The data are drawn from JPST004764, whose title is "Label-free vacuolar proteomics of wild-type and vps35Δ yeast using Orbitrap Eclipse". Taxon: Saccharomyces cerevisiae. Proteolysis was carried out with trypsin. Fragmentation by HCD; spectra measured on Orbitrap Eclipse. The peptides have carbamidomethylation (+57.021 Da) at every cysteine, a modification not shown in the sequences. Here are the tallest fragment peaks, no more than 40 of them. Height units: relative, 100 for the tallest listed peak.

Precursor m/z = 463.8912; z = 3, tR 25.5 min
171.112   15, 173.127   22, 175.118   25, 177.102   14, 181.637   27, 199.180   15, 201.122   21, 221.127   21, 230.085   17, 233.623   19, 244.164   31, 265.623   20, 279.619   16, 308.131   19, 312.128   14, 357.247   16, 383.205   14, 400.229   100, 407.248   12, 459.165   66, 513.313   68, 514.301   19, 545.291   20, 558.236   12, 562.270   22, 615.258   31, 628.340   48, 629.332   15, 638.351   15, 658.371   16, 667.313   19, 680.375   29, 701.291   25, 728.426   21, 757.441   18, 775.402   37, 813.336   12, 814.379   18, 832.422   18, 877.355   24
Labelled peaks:
ion	m/z
y3	400.229
y4	513.313
b4	459.165
y5	628.340
y6	775.402
b6	615.258
y1	175.118
b8	877.355
b6(2+)	308.131
y7	832.422
b4(2+)	230.085
b5(2+)	279.619
b3	312.128
y3-17	383.205
b5	558.236
Best candidate: HSSM(ox)VGFDLPQR (99%)
Elemental formula: C59H92N18O19S
Mass error: +0.8 ppm
Matched intensity: 51%
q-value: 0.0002
Protein match: Phosphoglycerate kinase (PGK1, P00560)
Organism: Saccharomyces cerevisiae
Precursor neutral mass: 1388.652 Da
Order not shown by the fragments: H1-S3, P10-Q11